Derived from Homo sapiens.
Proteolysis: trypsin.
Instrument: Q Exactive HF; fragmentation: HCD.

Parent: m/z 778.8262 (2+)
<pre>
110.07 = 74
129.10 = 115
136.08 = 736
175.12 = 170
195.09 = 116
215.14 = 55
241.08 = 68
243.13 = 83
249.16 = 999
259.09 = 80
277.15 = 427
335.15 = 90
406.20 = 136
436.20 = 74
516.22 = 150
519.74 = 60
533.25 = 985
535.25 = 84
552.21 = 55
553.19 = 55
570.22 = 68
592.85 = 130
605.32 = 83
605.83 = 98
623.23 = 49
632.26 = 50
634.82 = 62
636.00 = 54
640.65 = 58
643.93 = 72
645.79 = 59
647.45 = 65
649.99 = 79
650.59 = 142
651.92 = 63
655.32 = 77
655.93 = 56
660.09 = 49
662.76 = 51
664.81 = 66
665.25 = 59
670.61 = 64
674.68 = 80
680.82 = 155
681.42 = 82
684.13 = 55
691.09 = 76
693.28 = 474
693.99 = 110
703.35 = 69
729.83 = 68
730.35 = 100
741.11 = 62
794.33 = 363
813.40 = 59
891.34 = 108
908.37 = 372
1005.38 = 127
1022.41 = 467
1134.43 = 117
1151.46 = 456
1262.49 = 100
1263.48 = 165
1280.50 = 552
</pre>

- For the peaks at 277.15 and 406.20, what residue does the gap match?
  Gap of 129.05 observed, consistent with residue mass 129.04 for glutamate (E).

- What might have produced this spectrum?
  YLEENNTC(+57.02)PTC(+57.02)R, 99%

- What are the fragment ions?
  y1 at 175.12; y2 at 335.15; y3 at 436.20; y4 at 533.25; y5 at 693.28; y6 at 794.33; y7 at 908.37; y8 at 1022.41; y9 at 1151.46; y10 at 1280.50; b2 at 277.15; b3 at 406.20; y4-17 at 516.22; y8-17 at 1005.38; y9-17 at 1134.43; y10-18 at 1262.49; y10-17 at 1263.48; b5-17 at 632.26; a2 at 249.16; LE-28 internal at 215.14; EE-18 internal at 241.08; LE internal at 243.13; EE internal at 259.09; imm Y at 136.08

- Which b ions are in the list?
  b2 and b3.